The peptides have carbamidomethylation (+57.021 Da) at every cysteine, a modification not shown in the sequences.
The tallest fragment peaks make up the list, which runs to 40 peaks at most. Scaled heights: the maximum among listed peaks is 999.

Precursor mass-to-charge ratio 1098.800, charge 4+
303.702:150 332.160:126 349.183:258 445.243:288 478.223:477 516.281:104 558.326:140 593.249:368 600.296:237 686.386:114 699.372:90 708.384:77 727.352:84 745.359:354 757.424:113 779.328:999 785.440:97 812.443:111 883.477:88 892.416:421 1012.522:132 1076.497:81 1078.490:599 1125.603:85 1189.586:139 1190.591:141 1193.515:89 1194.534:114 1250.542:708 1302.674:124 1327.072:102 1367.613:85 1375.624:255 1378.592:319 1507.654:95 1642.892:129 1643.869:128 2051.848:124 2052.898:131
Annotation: 332.160 is y(3)-NH3; 349.183 is y(3); 445.243 is PSFL internal; 478.223 is y(4); 558.326 is PSFLI internal; 593.249 is y(5); 600.296 is PDGTTK internal; 686.386 is PSFLIQ internal; 727.352 is b(7)-H2O; 745.359 is b(7); 779.328 is y(6); 892.416 is y(7); 1076.497 is b(10); 1078.490 is y(8); 1189.586 is b(11); 1190.591 is b(11)+i; 1193.515 is y(9); 1250.542 is y(10); 1302.674 is b(12); 1375.624 is y(24)^2; 1378.592 is y(11); 1642.892 is b(15)
Best match: GKNSTWAPSFLIQVLPDGTTKVLAEMTQQGDWIWDESSR (confidence 90%)
PTMs: none | Elemental formula: C196H299N51O62S | Theoretical neutral mass: 4391.1532 Da | Intensity explained: 78% | Bond coverage: 14 of 38 | Order not shown by the fragments: G1-A7, P8-F10, Q13-L15, P16-Q28, S37-R39

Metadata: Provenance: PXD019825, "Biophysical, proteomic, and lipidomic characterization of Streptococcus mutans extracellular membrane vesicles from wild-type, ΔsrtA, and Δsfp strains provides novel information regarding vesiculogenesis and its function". Biological source: Streptococcus mutans serotype C. The sample: material: cytoplasmic membrane; medium: Terleckyj defined medium; genotype: sfp deletion. Peptides were generated by digestion with trypsin. The mass spectrometer used for acquisition was Q Exactive HF.